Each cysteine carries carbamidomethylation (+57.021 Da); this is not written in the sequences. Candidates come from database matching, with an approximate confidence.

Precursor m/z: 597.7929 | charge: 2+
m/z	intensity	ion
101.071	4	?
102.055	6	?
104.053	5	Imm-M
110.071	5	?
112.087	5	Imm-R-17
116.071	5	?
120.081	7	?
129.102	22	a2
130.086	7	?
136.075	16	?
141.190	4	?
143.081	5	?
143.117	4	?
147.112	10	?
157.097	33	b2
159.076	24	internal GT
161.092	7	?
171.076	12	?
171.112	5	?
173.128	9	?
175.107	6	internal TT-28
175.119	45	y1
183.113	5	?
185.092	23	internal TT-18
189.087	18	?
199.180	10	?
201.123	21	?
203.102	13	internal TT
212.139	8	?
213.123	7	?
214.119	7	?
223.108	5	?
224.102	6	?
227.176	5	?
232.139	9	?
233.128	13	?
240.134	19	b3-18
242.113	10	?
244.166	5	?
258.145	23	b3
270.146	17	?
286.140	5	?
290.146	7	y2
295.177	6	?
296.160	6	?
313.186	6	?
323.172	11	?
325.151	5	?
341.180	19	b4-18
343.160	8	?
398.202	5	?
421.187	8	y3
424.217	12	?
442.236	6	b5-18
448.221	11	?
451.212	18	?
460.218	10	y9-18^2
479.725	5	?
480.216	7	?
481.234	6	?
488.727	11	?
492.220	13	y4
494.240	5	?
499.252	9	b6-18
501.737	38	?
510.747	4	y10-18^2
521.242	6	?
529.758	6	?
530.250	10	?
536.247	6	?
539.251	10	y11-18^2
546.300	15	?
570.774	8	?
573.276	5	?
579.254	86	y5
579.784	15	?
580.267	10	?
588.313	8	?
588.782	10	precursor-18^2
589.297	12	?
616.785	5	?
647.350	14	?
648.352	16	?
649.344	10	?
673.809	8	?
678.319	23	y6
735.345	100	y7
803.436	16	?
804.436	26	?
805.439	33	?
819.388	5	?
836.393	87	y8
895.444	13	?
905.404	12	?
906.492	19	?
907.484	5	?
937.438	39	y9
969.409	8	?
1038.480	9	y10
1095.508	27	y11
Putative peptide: VGTTTGVSAMDR
Probability: 99%
PTMs: none; Chemical formula: C47H83N15O19S; Calculated monoisotopic mass: 1193.5710 Da; Error: +0.2 ppm; Matched intensity: 49%; Bonds covered: 11 of 11; Protein match: GTP cyclohydrolase II domain-containing protein (AXG93_2402s1330, A0A176VTD7); Position in protein: 229-240; Stretches of unproven order: none

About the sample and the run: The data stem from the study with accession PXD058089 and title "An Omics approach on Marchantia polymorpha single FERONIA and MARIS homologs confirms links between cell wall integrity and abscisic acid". Organism: Marchantia polymorpha. The study compares Marchantia polymorpha knock-down mutants of the FERONIA homolog (Mpfer-1) and the MARIS homolog (Mpmri-1) with wild-type Tak-1 and Tak-2 by transcriptomics and proteomics. It asks how these cell wall integrity components regulate defense and abscisic acid responses. Sample details: run type: fraction series; material: thallus with rhizoids; pooled conditions: Tak-1, Tak-2, Mpfer-1, Mpmri-1; extract: strong cation exchange fractionation; fraction: SCX fraction 5. Digestion: trypsin. Precursors were fragmented using HCD; instrument: Q Exactive Plus.